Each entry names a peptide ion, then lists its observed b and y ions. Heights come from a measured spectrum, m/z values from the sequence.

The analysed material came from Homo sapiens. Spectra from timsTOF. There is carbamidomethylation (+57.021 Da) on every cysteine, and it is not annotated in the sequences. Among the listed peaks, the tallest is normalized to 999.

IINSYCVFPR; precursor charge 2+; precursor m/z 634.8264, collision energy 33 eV
272.172 = 617 y(2)
341.218 = 492 b(3)
419.240 = 367 y(3)
518.309 = 654 y(4)
678.339 = 323 y(5)
751.344 = 558 b(6)
841.403 = 353 y(6)
928.435 = 198 y(7)
1042.477 = 999 y(8)
1155.562 = 521 y(9)

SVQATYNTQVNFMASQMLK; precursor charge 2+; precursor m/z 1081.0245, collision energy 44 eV
315.166 = 653 b(3)
386.203 = 768 b(4)
391.237 = 970 y(3)
487.251 = 999 b(5)
606.328 = 739 y(5)
808.406 = 298 y(7)
865.405 = 461 b(8)
955.474 = 596 y(8)
1069.517 = 423 y(9)
1206.575 = 701 b(11)

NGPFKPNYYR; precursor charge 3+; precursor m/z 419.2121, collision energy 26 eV
269.124 = 199 b(3)
338.182 = 257 y(2)
356.674 = 306 y(5)++
420.722 = 303 y(6)++
494.256 = 254 y(7)++
501.246 = 121 y(3)
542.782 = 505 y(8)++
571.293 = 289 y(9)++
615.289 = 162 y(4)
712.341 = 999 y(5)
840.436 = 306 y(6)
987.505 = 211 y(7)

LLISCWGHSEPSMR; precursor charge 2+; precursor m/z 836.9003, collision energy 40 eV
227.175 = 999 b(2)
340.259 = 575 b(3)
490.244 = 628 y(4)
587.322 = 371 b(5)
706.319 = 663 y(6)
773.401 = 424 b(6)
830.423 = 521 b(7)
900.399 = 548 y(8)
967.482 = 681 b(8)
1054.514 = 725 b(9)
1086.479 = 398 y(9)
1183.556 = 327 b(10)
1333.541 = 398 y(11)
1446.625 = 424 y(12)

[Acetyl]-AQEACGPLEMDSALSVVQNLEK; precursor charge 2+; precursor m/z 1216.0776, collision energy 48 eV
371.156 = 247 b(3)
389.239 = 241 y(3)
442.193 = 329 b(4)
503.282 = 376 y(4)
602.224 = 388 b(5)
631.341 = 999 y(5)
659.245 = 329 b(6)
730.409 = 588 y(6)
829.478 = 400 y(7)
869.382 = 306 b(8)
916.510 = 294 y(8)
998.425 = 388 b(9)
1029.594 = 188 y(9)
1129.465 = 488 b(10)
1302.690 = 253 y(12)
1433.730 = 793 y(13)
1515.645 = 241 b(14)
1562.773 = 317 y(14)
1602.677 = 176 b(15)

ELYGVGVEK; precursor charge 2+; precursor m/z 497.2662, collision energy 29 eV
243.134 = 403 b(2)
276.155 = 174 y(2)
375.224 = 297 y(3)
432.245 = 866 y(4)
531.314 = 367 y(5)
562.287 = 226 b(5)
588.335 = 999 y(6)
619.309 = 81 b(6)
718.377 = 140 b(7)
751.398 = 765 y(7)
847.420 = 200 b(8)
864.483 = 297 y(8)

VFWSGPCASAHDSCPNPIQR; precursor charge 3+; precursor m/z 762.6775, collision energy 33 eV
247.144 = 255 b(2)
303.178 = 196 y(2)
362.709 = 217 y(6)++
416.262 = 359 y(3)
433.223 = 187 b(3)
442.724 = 288 y(7)++
513.314 = 99 y(4)
520.255 = 295 b(4)
577.277 = 234 b(5)
600.766 = 191 b(11)++
612.283 = 364 y(10)++
627.357 = 172 y(5)
647.802 = 191 y(11)++
691.318 = 113 y(12)++
724.410 = 338 y(6)
726.836 = 64 y(13)++
781.811 = 279 b(14)++
806.851 = 125 y(14)++
855.378 = 276 y(15)++
883.888 = 994 y(16)++
884.441 = 144 y(7)
887.359 = 130 b(16)++
905.397 = 151 b(8)
927.404 = 999 y(17)++
971.473 = 165 y(8)
992.427 = 120 b(9)
1020.444 = 777 y(18)++
1086.500 = 83 y(9)
1093.978 = 295 y(19)++
1200.526 = 165 b(11)
1223.559 = 184 y(10)
1402.584 = 83 b(13)
1452.665 = 123 y(13)